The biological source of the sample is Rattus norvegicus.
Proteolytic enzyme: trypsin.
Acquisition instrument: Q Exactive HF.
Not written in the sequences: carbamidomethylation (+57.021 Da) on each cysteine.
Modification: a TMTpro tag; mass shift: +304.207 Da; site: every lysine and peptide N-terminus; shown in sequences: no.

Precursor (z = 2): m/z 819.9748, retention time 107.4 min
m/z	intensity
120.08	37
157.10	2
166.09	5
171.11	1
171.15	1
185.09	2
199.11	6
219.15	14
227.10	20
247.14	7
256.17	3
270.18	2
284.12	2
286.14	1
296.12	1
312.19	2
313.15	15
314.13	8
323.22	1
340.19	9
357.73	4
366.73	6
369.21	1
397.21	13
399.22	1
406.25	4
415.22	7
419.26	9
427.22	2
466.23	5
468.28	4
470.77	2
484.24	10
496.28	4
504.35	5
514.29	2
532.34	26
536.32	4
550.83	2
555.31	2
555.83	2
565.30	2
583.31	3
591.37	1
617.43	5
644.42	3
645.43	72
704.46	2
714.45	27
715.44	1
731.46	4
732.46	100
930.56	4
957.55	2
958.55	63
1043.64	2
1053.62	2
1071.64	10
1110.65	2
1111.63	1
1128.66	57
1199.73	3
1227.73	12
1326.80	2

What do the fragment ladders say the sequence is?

The uncharged mass of the precursor at m/z 819.9748 (2+) is 1637.935 Da.

b fragments, read from the N-terminus, starting with one proton (1.007):
b1 419.26: +418.25 = N with the terminal +304.21
b2 532.34: +113.08 = L/I
b3 645.43: +113.09 = L/I
b4 732.46: +87.03 = S
b6 958.55: +226.09 = a gap, perhaps E + P
b7 1071.64: +113.09 = L/I
b8 1128.66: +57.02 = G
b9 1227.73: +99.07 = V
b10 1326.80: +99.07 = V
Between the last b ion and the whole peptide (MH+ - H2O): 294.13 = a gap consistent with F + F

These singly charged ions give only part of the sequence: NLLS(226.09 Da)LGVV(294.13 Da). Read L as L or I.

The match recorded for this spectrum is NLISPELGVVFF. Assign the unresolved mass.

PE accounts for the 226.09 gap (calc. 226.095).
FF accounts for the 294.13 gap (calc. 294.137).
Peptide mass: 1637.935 Da (calculated).

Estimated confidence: confident, 99%
Ions assigned:
- 166.09: y1 +F
- 313.15: y2 +F
- 419.26: b1 +N
- 532.34: b2 +L
- 645.43: b3 +I
- 732.46: b4 +S
- 958.55: b6 +PE
- 1071.64: b7 +L
- 1128.66: b8 +G
- 1227.73: b9 +V
- 1326.80: b10 +V
- 714.45: b4-H2O
- 715.44: b4-NH3
- 1053.62: b7-H2O
- 1110.65: b8-H2O
- 1111.63: b8-NH3
- 504.35: a2
- 617.43: a3
- 704.46: a4
- 930.56: a6
- 1043.64: a7
- 1199.73: a9
- 157.10: internal GV
- 171.11: internal LG
- 185.09: internal SP
- 199.11: internal PE-CO
- 219.15: internal VF-CO
- 227.10: internal PE
- 247.14: internal VF
- 256.17: internal GVV
- 270.18: internal LGV
- 296.12: internal SPE-H2O
- 314.13: internal SPE
- 340.19: internal PEL
- 397.21: internal PELG
- 399.22: internal ELGV
- 427.22: internal ISPE
- 496.28: internal PELGV
- 120.08: immonium F